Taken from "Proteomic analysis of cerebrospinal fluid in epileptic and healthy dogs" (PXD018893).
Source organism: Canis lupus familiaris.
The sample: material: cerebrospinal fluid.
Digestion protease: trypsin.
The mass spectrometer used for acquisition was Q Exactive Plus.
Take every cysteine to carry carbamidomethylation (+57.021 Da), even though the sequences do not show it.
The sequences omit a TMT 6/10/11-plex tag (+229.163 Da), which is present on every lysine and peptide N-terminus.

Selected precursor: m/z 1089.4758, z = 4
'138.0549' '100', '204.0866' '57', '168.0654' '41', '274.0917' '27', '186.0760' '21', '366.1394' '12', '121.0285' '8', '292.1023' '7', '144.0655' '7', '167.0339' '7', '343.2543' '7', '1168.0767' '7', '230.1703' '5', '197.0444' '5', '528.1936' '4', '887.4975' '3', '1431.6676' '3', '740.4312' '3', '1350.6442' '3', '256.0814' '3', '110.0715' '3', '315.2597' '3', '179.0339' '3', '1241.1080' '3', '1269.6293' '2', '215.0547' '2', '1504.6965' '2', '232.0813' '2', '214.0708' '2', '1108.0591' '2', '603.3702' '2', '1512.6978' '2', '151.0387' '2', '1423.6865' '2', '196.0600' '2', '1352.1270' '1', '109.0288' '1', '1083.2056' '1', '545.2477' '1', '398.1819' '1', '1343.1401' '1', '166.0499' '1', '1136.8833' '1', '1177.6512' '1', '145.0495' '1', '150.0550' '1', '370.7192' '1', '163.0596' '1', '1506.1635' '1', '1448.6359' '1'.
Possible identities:
1. IPYHFPIEFPEEDN(HexNAc4Hex6Fuc1NeuAc1)R via the M+1 peak: good
Formula: C182[13C]4H282N27[15N]O90; Theoretical neutral mass: 4352.8455 Da; Cleavages seen: 4 of 14; Protein: Clusterin (CLU, P25473); Location: 264-278; Protein's organism: Canis lupus
Matched peaks:
oxonium HexNAc fragment 138.05
oxonium HexNAc 204.09
oxonium HexNAc-2H2O 168.07
oxonium NeuAc-H2O 274.09
oxonium HexNAc-H2O 186.08
oxonium HexHexNAc 366.14
oxonium NeuAc 292.10
oxonium HexNAc fragment 144.07
b1 343.25
Y1++ 1168.08
intact tag 230.17
oxonium Hex2HexNAc 528.19
b5 887.50
Y4++ 1431.67
b4 740.43
Y3++ 1350.64
immonium H 110.07
a1 315.26
Y1+Fuc++ 1241.11
b3 603.37
int(PYHF) 545.25
int(PYH) 398.18
b4++ 370.72